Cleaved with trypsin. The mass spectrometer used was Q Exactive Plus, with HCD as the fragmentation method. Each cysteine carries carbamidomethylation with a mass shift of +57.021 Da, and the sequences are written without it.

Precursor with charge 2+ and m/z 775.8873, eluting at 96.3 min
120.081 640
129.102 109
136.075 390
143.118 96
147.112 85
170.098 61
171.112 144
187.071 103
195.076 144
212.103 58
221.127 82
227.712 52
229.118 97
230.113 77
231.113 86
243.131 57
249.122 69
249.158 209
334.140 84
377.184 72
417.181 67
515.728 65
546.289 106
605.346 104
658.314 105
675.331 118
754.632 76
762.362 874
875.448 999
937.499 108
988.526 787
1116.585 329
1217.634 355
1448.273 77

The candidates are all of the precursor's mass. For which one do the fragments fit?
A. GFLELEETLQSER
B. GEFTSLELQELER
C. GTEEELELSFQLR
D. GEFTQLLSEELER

The peptide is GEFTQLLSEELER (D). Matches (b and y ions) = 0 for A, 5 for B, 0 for C and 9 for D.

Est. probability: 99%
Interpreted peaks: 120.081 -> imm(F) | 187.071 -> b2 | 212.103 -> TQ-H2O internal | 221.127 -> FT-CO internal | 230.113 -> TQ internal | 231.113 -> FT-H2O internal | 249.122 -> FT internal | 334.140 -> b3 | 377.184 -> FTQ internal | 417.181 -> b4-H2O | 546.289 -> y4 | 658.314 -> b6-H2O | 675.331 -> y5 | 762.362 -> y6 | 875.448 -> y7 | 988.526 -> y8 | 1116.585 -> y9 | 1217.634 -> y10